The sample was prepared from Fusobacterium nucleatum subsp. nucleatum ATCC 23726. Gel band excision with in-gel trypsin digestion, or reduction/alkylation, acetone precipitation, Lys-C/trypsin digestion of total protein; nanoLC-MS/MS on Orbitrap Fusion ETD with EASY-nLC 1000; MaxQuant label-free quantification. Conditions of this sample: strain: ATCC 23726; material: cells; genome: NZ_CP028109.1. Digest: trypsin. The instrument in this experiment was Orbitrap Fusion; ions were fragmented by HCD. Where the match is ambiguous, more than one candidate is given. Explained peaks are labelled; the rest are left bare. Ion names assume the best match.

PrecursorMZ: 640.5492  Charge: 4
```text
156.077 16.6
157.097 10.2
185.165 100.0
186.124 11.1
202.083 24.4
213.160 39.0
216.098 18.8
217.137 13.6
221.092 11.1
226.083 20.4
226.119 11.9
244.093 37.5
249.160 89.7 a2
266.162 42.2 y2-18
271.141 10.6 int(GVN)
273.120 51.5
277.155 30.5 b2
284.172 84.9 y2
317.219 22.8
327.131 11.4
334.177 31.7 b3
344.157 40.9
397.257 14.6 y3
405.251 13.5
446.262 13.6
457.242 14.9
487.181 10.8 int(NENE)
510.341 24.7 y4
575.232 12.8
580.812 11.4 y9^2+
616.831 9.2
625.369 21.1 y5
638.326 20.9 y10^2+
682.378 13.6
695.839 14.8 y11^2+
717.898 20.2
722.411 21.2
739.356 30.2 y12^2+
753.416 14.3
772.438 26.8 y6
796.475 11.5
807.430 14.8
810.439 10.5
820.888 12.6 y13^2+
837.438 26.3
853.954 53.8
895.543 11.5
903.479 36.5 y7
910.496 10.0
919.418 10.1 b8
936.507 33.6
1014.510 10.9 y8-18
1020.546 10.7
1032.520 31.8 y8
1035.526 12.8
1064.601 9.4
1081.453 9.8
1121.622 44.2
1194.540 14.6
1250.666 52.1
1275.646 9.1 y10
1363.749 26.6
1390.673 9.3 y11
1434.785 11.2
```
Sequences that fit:
- LYGVNENEYSN[+0.9840]DKEMFDLIHK	99%
Theoretical neutral mass: 2558.1635 Da
Mass error: +1.6 ppm
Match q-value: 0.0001